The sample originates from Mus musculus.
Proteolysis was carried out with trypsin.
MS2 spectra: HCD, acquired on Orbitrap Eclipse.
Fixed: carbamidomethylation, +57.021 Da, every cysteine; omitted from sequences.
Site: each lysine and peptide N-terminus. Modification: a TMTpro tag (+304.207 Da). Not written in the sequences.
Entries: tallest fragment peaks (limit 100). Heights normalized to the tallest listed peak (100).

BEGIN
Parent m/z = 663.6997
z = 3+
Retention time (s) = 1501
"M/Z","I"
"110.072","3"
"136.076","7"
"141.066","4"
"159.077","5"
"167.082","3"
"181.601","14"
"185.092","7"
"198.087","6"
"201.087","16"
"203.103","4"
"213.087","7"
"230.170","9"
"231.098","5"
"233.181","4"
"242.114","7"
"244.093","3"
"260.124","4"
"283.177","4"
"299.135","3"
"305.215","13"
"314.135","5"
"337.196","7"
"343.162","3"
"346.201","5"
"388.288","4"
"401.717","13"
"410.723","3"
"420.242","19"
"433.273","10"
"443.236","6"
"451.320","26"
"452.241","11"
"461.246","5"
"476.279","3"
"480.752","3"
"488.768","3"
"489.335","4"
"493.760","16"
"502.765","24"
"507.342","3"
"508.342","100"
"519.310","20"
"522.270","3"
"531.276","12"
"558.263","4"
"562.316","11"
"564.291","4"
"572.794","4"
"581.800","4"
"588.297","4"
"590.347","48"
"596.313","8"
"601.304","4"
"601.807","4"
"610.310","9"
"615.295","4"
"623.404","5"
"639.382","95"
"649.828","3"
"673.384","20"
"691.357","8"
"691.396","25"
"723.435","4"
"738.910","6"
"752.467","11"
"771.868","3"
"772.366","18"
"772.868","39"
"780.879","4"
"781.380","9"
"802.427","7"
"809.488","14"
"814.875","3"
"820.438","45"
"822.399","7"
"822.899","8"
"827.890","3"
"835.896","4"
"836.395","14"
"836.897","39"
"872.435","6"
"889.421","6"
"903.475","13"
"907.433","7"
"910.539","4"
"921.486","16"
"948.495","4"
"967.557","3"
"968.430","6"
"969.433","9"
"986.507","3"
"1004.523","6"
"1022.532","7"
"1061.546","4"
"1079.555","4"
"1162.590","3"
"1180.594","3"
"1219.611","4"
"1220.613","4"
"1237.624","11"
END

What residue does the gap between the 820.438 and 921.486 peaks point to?
Difference 101.048, in line with threonine (T) (residue mass 101.048).

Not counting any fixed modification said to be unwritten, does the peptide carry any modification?
No, nothing to report.

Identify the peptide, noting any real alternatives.
DVATETTGTGIMGK, probability 0.99

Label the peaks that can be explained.
mz,ion
141.066,TG-H2O internal
159.077,TG internal
185.092,TT-H2O internal
203.103,TT internal
213.087,TE-H2O internal
231.098,TE internal
242.114,TTG-H2O internal
260.124,TTG internal
305.215,whole tag
420.242,b(1)
451.320,y(1)
508.342,y(2)
519.310,b(2)
590.347,b(3)
639.382,y(3)
673.384,b(4)-H2O
691.396,b(4)
752.467,y(4)
802.427,b(5)-H2O
809.488,y(5)
820.438,b(5)
903.475,b(6)-H2O
910.539,y(6)
921.486,b(6)
967.557,y(7)
1004.523,b(7)-H2O
1022.532,b(7)
1061.546,b(8)-H2O
1079.555,b(8)
1162.590,b(9)-H2O
1180.594,b(9)
1219.611,b(10)-H2O
1220.613,b(10)-H2O iso1
1237.624,b(10)

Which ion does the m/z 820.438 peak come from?
The identity of the m/z 820.438 peak is b(5): the first 5 residues (DVATE), charge 1+.

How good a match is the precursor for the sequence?
The mass error is +1.4 ppm, as the calculated m/z is 663.6988.